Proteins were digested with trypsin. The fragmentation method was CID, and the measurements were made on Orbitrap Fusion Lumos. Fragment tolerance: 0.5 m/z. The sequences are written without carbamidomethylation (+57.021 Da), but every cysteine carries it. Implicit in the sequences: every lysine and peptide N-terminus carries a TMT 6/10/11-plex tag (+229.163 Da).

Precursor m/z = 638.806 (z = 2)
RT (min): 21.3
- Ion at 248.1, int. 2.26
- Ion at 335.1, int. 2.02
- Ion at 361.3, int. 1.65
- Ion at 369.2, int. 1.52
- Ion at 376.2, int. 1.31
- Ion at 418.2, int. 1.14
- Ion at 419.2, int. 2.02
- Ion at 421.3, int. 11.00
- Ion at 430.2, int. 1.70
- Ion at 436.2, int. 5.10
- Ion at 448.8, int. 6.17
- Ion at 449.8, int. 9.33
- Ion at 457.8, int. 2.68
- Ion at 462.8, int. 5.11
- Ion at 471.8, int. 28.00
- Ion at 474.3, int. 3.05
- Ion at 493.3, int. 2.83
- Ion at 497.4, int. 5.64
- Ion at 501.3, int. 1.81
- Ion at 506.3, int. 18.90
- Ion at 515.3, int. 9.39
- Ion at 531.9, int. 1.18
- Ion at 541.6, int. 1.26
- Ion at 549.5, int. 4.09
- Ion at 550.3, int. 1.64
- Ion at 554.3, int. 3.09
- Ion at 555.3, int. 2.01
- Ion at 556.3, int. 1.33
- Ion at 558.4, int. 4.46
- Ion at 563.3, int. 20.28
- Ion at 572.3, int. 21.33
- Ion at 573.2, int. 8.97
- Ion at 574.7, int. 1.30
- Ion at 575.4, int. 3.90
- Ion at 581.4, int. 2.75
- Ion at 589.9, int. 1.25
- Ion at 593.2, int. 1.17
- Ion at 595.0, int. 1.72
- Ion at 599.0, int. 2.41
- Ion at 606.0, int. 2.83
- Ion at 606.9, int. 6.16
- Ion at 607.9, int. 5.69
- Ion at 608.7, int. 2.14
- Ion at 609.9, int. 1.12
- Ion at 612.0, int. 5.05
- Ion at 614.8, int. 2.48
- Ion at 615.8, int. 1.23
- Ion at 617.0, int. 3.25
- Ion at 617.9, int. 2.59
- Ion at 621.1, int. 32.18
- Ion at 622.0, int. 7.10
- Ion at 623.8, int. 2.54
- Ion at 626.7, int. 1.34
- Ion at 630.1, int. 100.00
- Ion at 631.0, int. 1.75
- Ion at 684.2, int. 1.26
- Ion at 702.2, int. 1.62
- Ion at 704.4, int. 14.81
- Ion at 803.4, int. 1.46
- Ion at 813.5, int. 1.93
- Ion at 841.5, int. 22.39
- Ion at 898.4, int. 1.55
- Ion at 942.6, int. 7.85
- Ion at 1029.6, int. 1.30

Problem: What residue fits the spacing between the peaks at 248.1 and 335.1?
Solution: The two peaks differ by 87.0; this matches serine (S), residue mass 87.0.

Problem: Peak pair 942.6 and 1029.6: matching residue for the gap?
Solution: Taking the difference yields 87.0, in agreement with serine (S), residue mass 87.0.

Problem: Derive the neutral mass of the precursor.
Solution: The m/z less the proton mass (1.00728), all multiplied by 2, is 1275.597 Da.

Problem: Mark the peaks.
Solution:
- 248.1: y2 +ND
- 335.1: y3 +S
- 436.2: y4 +T
- 474.3: b2 +MI
- 575.4: b3 +T
- 704.4: b4 +E
- 841.5: b5 +H
- 421.3: b5++
- 942.6: b6 +T
- 471.8: b6++
- 1029.6: b7 +S
- 515.3: b7++
- 572.3: b8++ +N
- 419.2: y4-NH3
- 449.8: y8-H2O++
- 558.4: b3-NH3
- 506.3: b7-H2O++
- 563.3: b8-H2O++
- 630.1: parent-H2O++

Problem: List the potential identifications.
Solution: MITEHTSND
Certainty: confident, 99%

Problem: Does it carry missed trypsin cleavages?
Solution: None present.

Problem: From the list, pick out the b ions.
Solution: b2, b3, b4, b5, b6, b7 and b8.

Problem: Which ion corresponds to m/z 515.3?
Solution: Peak at m/z 515.3, assigned b7++: the first 7 residues (MITEHTS), charge 2+.

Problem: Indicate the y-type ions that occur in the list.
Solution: y2, y3 and y4.